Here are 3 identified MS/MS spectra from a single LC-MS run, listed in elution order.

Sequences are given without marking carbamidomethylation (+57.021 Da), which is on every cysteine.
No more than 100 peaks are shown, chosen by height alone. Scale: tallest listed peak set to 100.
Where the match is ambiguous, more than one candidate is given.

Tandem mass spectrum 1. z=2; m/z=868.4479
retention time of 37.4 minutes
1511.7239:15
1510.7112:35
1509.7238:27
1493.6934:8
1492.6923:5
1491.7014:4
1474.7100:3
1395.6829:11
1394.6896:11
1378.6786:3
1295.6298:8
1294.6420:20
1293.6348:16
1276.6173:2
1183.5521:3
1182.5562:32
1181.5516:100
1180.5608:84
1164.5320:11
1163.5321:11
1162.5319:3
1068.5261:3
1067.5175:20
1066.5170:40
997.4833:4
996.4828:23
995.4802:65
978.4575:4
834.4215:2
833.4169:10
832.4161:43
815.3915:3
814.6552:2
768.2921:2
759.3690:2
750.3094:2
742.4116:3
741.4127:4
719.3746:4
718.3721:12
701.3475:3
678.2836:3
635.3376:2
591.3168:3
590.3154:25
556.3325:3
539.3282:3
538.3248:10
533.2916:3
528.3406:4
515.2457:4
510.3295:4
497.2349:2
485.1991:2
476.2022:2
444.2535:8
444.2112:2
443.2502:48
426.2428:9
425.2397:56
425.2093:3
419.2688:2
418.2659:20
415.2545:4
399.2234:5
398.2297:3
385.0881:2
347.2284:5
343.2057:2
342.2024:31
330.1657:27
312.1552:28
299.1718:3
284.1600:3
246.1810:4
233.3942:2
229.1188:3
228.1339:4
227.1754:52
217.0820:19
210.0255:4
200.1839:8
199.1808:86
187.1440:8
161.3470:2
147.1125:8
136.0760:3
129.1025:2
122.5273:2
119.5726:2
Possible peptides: {"IIDTINAYNQGDATVK": "near certain, 99%"}
Modifications: none
Monoisotopic mass: 1734.8788 Da
Species: Synechocystis sp.
Assigned peaks:
y1-H2O	129.10
Imm-Y	136.08
y1	147.11
a2	199.18
a2 iso1	200.18
int. DT	217.08
b2	227.18
int. IN	228.13
int. ID	229.12
y2	246.18
int. INA	299.17
int. IDT-H2O	312.16
int. IDT	330.17
b3	342.20
b3 iso1	343.21
y3	347.23
a4	415.25
y4	418.27
y4 iso1	419.27
b4-H2O	425.24
b4-H2O iso1	426.24
b4	443.25
int. DTIN	444.21
b4 iso1	444.25
a5	528.34
y5	533.29
b5-H2O	538.32
b5-H2O iso1	539.33
b5	556.33
y6	590.32
y6 iso1	591.32
y7-NH3	701.35
y7	718.37
y7 iso1	719.37
b7	741.41
b7 iso1	742.41
y8-NH3	815.39
y8	832.42
y8 iso1	833.42
y8 iso2	834.42
y9-NH3	978.46
y9	995.48
y9 iso1	996.48
y9 iso2	997.48
y10	1066.52
y10 iso1	1067.52
y10 iso2	1068.53
y11-NH3	1163.53
y11-NH3 iso1	1164.53
y11	1180.56
y12-NH3	1276.62
y12	1293.63
y12 iso1	1294.64
y13	1394.69
y13 iso1	1395.68
y14-H2O	1491.70
y14-NH3	1492.69
y14-NH3 iso1	1493.69
y14	1509.72

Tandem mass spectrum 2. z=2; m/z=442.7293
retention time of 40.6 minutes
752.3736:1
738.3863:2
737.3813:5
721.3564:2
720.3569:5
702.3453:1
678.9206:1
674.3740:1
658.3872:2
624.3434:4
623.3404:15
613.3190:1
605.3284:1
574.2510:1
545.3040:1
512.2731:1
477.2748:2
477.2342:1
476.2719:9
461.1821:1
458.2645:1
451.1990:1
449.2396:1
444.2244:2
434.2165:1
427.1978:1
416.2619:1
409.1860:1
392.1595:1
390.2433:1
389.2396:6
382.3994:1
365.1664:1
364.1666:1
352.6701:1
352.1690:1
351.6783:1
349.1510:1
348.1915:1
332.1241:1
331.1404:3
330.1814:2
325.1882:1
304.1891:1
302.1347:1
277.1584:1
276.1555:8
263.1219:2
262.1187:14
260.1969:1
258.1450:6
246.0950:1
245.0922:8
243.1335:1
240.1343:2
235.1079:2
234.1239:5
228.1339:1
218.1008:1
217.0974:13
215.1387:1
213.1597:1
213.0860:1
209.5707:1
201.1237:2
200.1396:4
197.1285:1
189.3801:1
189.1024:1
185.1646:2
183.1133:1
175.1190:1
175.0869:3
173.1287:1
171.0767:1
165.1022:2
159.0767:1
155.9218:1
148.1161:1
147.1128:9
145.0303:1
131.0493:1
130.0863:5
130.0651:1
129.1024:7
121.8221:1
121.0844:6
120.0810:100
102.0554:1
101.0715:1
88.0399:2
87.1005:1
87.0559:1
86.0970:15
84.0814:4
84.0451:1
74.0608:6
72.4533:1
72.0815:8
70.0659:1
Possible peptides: {"FNFSLEK": "near certain, 99%"}
Modifications: none
Monoisotopic mass: 883.4440 Da
Species: Synechocystis sp.
Assigned peaks:
Imm-E-H2O	84.05
Imm-K-NH3	84.08
Imm-L/I	86.10
Imm-N	87.06
Imm-L/I iso1	87.10
Imm-E	102.06
Imm-F	120.08
Imm-F iso1	121.08
y1-H2O	129.10
y1-NH3	130.09
y1	147.11
y1 iso1	148.12
int. SL-CO	173.13
int. SL-H2O	183.11
int. SL	201.12
int. LE-CO	215.14
int. FS-H2O	217.10
int. FS-H2O iso1	218.10
a2	234.12
int. FS	235.11
int. LE	243.13
b2-NH3	245.09
b2-NH3 iso1	246.10
y2-H2O	258.15
b2	262.12
b2 iso1	263.12
y2	276.16
y2 iso1	277.16
int. FSL-H2O	330.18
int. NFS-H2O	331.14
int. FSL	348.19
int. NFS	349.15
y3	389.24
y3 iso1	390.24
b3-NH3	392.16
b3	409.19
prec-NH3 2+	434.22
y4-H2O	458.26
y4	476.27
int. FSLE	477.23
y4 iso1	477.27
y5-H2O	605.33
y5	623.34
y5 iso1	624.34
y6-NH3	720.36
y6-NH3 iso1	721.36
y6	737.38
y6 iso1	738.39

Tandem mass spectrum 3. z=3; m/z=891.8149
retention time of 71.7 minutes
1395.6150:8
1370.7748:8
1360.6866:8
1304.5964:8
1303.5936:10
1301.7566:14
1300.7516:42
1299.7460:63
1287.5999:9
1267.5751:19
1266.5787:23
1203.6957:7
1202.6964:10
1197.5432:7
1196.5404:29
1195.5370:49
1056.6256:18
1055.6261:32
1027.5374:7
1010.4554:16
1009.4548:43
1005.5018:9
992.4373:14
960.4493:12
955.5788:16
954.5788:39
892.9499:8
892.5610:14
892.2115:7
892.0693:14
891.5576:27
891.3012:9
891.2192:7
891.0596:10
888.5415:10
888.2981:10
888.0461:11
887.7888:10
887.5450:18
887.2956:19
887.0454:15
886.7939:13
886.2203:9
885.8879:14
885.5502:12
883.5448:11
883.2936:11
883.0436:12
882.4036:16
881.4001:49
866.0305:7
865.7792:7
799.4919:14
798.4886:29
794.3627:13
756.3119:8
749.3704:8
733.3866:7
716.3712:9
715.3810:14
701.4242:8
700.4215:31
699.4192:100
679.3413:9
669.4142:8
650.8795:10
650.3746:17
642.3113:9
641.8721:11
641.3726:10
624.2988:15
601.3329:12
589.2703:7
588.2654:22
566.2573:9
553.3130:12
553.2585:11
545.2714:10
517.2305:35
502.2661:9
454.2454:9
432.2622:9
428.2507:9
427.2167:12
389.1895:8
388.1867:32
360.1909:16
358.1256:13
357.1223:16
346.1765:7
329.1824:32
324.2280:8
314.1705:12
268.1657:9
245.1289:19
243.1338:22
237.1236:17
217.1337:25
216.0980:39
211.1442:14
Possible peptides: {"TNLVASFPITDGSAPFTGVVPGLWVK": "near certain, 99%"}
Modifications: none
Monoisotopic mass: 2672.4214 Da
Species: Synechocystis sp.
Assigned peaks:
b2	216.10
int. PGL	268.17
b3	329.18
int. PFT	346.18
int. PITD	427.22
b4	428.25
y3	432.26
int. PGLW	454.25
int. PFTGV	502.27
int. PGLWV	553.31
int. PFTGVV	601.33
y12-H2O 2+	641.37
y12-H2O 2+ iso1	641.87
y12 2+	650.37
y12 2+ iso1	650.88
y6	699.42
y6 iso1	700.42
y6 iso2	701.42
b7-H2O	715.38
b7	733.39
y7	798.49
y7 iso1	799.49
y9	954.58
y9 iso1	955.58
b10-NH3	1027.54
y10	1055.63
y10 iso1	1056.63
y11	1202.70
y11 iso1	1203.70
y12	1299.75
y12 iso1	1300.75
y12 iso2	1301.76
y13	1370.77

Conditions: Taxon: Synechocystis sp. PCC 6803 substr. GT-I. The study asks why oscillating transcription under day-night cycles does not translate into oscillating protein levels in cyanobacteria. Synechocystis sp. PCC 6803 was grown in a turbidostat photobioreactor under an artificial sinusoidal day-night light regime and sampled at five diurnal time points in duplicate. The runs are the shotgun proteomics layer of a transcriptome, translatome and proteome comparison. Conditions of this sample: strain: PCC 6803 substrain GT-I; material: cells; medium: BG-11; setting: turbidostat photobioreactor, artificial day-night light regime, 7% CO2. Proteins were proteolysed with trypsin. Instrument used: Q Exactive HF. Fragmentation used: HCD.